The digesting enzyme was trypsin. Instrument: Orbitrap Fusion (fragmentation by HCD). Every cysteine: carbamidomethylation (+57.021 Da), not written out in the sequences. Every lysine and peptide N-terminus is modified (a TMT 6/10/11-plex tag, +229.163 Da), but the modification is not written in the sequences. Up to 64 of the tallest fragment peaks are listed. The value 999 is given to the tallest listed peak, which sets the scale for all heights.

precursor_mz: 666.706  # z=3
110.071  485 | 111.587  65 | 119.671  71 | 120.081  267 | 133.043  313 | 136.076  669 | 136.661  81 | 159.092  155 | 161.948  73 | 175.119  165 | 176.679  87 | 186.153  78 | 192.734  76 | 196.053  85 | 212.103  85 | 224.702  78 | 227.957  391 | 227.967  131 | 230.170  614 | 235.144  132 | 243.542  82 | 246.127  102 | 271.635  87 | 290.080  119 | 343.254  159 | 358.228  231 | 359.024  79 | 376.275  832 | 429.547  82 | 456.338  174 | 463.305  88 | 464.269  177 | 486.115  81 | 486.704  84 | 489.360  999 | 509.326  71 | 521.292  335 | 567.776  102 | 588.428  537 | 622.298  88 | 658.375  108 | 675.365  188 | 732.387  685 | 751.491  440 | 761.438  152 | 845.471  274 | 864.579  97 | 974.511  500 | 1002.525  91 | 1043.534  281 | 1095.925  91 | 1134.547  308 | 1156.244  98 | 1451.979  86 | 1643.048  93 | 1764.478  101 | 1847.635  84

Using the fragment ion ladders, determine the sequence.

In neutral form, the 3+ precursor at m/z 666.706 has a mass of 1997.096 Da.

y series, C-terminal residue first, counted from water plus a proton (19.018):
y1 376.275: +357.257 = K(+229.16)
y2 489.360: +113.085 = L/I
y3 588.428: +99.068 = V
y4 751.491: +163.063 = Y
y5 864.579: +113.088 = L/I
Between the last y ion and the whole peptide (MH+): 1133.52 = an unread stretch

b ions: N-terminus first, starting mass one proton (1.007):
b1 358.228: +357.221 = Q with the terminal +229.16
b2 521.292: +163.064 = Y
b4 675.365: +154.073 = possibly G + P
b5 732.387: +57.022 = G
b6 845.471: +113.084 = L/I
b7 974.511: +129.040 = E
b8 1134.547: +160.036 = C(+57.02)

Together the steps give QY[154.073 Da]GLECLYVLK, with each open stretch written as its mass. Read L as L or I.

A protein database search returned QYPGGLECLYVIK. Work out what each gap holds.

PG weighs 154.074, for the gap of 154.073.
Its calculated mass is 1997.106 Da, and the precursor gives 1997.096.

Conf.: very strong, 99%
Fragment annotation:
y2	489.360
y1	376.275
b5	732.387
immonium Y	136.076
whole tag	230.170
y3	588.428
b7	974.511
y4	751.491
b2	521.292
immonium C(cam)	133.043
b8	1134.547
b6	845.471
b1	358.228
b4	675.365
int. EC	290.080
y5	864.579
int. PGG	212.103